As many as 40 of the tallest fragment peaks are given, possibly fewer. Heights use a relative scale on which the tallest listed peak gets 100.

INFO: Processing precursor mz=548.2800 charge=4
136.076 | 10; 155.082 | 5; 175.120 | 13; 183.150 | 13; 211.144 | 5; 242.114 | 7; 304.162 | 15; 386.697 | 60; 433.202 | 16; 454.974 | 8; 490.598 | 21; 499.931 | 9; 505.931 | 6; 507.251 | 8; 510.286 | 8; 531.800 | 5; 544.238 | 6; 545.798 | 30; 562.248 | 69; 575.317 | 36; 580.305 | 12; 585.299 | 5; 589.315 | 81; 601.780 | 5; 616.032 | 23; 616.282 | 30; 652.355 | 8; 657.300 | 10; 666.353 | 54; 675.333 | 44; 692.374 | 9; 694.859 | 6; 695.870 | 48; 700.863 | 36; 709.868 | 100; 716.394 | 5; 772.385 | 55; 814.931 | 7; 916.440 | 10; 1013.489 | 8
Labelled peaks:
175.120  y1
304.162  y2
433.202  y3
562.248  y4
675.333  y5
772.385  y6
386.697  y6^2
916.440  y8
1013.489  y9
507.251  y9^2
545.798  b9^2
589.315  b10^2
666.353  b12^2
709.868  b13^2
505.931  b14^3
814.931  b15^2
544.238  y4-18
580.305  b10-18^2
700.863  b13-18^2
155.082  internal-PG
183.150  internal-PL-28
211.144  internal-PL
242.114  internal-SPG
Peptide call: (carb)-RRQARPGPQSPGSPLEEER (0.90)
Formula: C89H148N34O31 | Monoisotopic mass: 2189.1050 Da | Error: -6.4 ppm | Share of listed intensity explained: 73% | Bonds covered: 10 of 18 | Stretches of unproven order: R1-Q9

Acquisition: Sample species: Homo sapiens. The digestion used trypsin. Frag. method: HCD.